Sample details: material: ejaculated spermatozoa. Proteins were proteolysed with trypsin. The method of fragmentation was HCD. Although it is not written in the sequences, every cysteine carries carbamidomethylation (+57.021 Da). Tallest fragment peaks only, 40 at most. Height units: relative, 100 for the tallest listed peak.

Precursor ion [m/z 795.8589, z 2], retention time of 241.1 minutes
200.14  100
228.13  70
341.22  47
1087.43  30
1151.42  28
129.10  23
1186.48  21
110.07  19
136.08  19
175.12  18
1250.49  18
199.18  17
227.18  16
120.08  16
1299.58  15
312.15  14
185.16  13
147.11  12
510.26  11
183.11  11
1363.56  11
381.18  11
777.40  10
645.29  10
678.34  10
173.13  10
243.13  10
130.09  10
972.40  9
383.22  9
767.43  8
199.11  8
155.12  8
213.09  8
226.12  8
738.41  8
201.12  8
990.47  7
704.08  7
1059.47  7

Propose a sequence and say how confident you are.
- NILVDEM[Oxidation]DMMHAR - 0.95

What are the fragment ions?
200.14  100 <a2>
228.13  70 <b2>
341.22  47 <b3>
1087.43  30 <y9-CH4SO>
1151.42  28 <y9>
129.10  23 <?>
1186.48  21 <?>
110.07  19 <immonium H>
136.08  19 <?>
175.12  18 <y1>
1250.49  18 <y10>
199.18  17 <internal-IL-CO>
227.18  16 <internal-IL>
120.08  16 <?>
1299.58  15 <y11-CH4SO>
312.15  14 <?>
185.16  13 <?>
147.11  12 <?>
510.26  11 <?>
183.11  11 <?>
1363.56  11 <?>
381.18  11 <?>
777.40  10 <?>
645.29  10 <y5>
678.34  10 <?>
173.13  10 <?>
243.13  10 <?>
130.09  10 <?>
972.40  9 <y8-CH4SO>
383.22  9 <y3>
767.43  8 <?>
199.11  8 <?>
155.12  8 <?>
213.09  8 <?>
226.12  8 <?>
738.41  8 <?>
201.12  8 <?>
990.47  7 <?>
704.08  7 <?>
1059.47  7 <?>